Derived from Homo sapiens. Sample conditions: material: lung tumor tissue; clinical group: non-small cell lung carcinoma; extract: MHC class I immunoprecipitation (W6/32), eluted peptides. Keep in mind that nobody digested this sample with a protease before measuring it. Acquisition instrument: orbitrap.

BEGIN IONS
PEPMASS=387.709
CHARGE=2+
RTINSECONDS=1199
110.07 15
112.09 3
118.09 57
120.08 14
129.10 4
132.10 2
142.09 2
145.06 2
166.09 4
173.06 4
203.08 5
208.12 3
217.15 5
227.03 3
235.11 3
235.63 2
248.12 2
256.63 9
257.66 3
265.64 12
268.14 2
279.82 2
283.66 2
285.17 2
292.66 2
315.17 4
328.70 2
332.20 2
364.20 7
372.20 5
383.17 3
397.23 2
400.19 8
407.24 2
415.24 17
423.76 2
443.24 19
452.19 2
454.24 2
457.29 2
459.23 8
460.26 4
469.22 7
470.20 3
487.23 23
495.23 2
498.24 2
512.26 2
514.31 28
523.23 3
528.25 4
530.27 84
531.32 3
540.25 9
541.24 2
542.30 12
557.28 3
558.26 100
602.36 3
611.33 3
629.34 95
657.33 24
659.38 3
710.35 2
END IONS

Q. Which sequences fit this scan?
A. DGARSAVV
Posterior probability: 99%

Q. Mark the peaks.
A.
558.26: b6
629.34: a7
530.27: a6
118.09: y1
657.33: b7
487.23: b5
540.25: b6-18
400.19: b4
459.23: a5
469.22: b5-18
372.20: a4
217.15: y2
173.06: b2
659.38: y7
602.36: y6
470.20: b5-17
531.32: y5
235.11: b5-18^2+
383.17: b4-17
112.09: immonium R-17
145.06: a2
541.24: b6-17
285.17: internal-GAR